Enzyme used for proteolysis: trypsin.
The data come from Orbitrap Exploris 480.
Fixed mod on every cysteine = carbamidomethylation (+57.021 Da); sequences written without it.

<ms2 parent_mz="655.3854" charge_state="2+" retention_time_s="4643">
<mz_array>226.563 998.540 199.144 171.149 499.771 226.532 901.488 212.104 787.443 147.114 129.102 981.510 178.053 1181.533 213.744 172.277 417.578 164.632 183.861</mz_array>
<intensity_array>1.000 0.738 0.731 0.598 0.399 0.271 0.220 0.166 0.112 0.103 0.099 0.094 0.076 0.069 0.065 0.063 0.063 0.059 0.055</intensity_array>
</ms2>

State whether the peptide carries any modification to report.
No reportable modification.

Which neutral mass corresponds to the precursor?
The expression (m/z − 1.00728) × 2 evaluates to 1308.756 Da.

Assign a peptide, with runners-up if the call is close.
VVIPNLNWQVK
Chance of being right: 99%

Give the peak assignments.
147.114  y1
787.443  y6
901.488  y7
998.540  y8
499.771  y8++
199.144  b2
129.102  y1-H2O
981.510  y8-NH3
171.149  a2
212.104  internal PN

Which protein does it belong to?
DUF4382 domain-containing protein (ENT78_06740, A0A7V4KDI5, Fervidobacterium pennivorans), residues 158 to 168.

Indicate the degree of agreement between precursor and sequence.
m/z calculated: 655.3850. Resulting error: +0.6 ppm.

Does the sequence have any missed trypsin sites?
Zero.